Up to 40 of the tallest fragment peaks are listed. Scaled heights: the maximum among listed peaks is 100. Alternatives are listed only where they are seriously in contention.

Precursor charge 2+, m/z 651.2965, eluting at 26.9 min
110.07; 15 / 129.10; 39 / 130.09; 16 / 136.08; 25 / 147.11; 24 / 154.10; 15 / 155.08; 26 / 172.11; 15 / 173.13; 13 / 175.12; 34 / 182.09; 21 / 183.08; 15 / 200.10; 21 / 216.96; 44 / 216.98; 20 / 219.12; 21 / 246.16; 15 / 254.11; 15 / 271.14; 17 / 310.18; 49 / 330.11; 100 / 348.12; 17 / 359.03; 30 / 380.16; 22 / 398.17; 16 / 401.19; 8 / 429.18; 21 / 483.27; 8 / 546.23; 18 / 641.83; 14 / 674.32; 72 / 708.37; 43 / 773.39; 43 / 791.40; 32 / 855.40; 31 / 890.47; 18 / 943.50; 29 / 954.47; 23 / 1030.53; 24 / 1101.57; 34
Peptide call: EAM[Oxidation]VM[Oxidation]ANNVYK
Confidence in the match: 99%
Modifications: oxidation on M3 and oxidation on M5
Molecular formula: C54H88N14O19S2
Monoisotopic mass: 1300.5792 Da
Share of listed intensity explained: 43%
Bonds covered: 5 of 10
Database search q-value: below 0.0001
Protein's organism: Homo sapiens
Measured neutral mass: 1300.578 Da
Order taken from the database: E1-M3, A6-V9
Assigned peaks:
b3-H2O 330.11
y2 310.18
y6 708.37
y1-H2O 129.10
y7-CH4SO 791.40
y7 855.40
Imm-Y 136.08
y1 147.11
y8 954.47
b4-H2O 429.18
y8-CH4SO 890.47
b3 348.12
y1-NH3 130.09
b2-H2O 183.08
Apparently also in the isolation window: QAASGLVGQENAR (2+, m/z 650.83): y1 175.12, b2 200.10, y2 246.16, b3 271.14, y6 674.32, y7 773.39, y9 943.50, y10 1030.53, y11 1101.57

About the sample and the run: The sample: material: SDS-PAGE gel band of immunoprecipitate; treatment: immunoprecipitation with monoclonal antibody; extract: antibody pull-down, in-gel digest. The digesting enzyme was trypsin. Precursors were fragmented using HCD.